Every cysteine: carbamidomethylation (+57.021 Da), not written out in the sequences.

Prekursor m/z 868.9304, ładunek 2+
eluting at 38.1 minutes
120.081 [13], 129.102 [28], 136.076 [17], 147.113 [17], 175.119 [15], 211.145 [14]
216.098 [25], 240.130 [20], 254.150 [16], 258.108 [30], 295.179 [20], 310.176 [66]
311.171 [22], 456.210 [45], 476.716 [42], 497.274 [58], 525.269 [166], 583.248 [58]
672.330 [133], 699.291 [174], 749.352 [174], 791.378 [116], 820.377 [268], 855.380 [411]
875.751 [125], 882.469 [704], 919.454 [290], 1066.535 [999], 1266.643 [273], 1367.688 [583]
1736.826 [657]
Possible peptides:
1. [Formyl]-KPGSVDQDPIFSQYK	60%
2. K[Formyl]PGSVDQDPIFSQYK	5%
Neutral mass: 1735.846 Da
Annotated peaks, taking the likeliest candidate: 120.081 is imm(F) | 129.102 is a1 | 136.076 is imm(Y) | 147.113 is y1 | 254.150 is b2 | 310.176 is y2 | 311.171 is b3 | 456.210 is internal PGSVD | 476.716 is b9^2 | 497.274 is b5 | 525.269 is y4 | 672.330 is y5 | 855.380 is b8 | 882.469 is y7

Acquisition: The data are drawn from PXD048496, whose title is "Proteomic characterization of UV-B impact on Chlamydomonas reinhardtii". The sample was sourced from Chlamydomonas reinhardtii. The sample: material: cells, membrane-enriched pellet; treatment: UV-B; time: 16 h; medium: High Salt Medium. The protein sample was treated with trypsin for digestion. Instrument for these spectra: Q Exactive HF.